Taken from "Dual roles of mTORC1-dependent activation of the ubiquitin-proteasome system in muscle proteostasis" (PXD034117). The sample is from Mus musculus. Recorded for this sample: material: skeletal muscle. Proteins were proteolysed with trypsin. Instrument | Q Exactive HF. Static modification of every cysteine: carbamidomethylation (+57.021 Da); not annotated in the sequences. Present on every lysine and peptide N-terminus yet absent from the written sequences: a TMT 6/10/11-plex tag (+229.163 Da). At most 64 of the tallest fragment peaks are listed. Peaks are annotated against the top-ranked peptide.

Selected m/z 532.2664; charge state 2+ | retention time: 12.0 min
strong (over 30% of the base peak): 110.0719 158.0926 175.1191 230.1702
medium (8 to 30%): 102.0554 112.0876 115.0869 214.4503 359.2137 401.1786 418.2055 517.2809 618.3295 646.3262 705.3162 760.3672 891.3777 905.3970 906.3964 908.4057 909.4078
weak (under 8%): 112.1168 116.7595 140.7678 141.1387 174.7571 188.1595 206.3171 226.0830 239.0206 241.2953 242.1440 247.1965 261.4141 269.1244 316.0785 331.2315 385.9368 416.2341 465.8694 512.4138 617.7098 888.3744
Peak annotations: 102.0554 imm(E); 112.0876 imm(R-NH3); 158.0926 y1-NH3; 175.1191 y1; 230.1702 intact tag; 359.2137 b1; 401.1786 y3-NH3; 416.2341 b2; 418.2055 y3; 517.2809 b3; 618.3295 a4; 646.3262 b4; 705.3162 y6; 760.3672 b5
Assignment: EGTENER (confidence 98%)
Mods: only the fixed ones
Elemental formula: C39[13C]4H71N12[15N]O18
Precursor error: +3.6 ppm
Explained intensity: 56%
Precursor neutral mass: 1062.518 Da
Residues the ladder does not order: none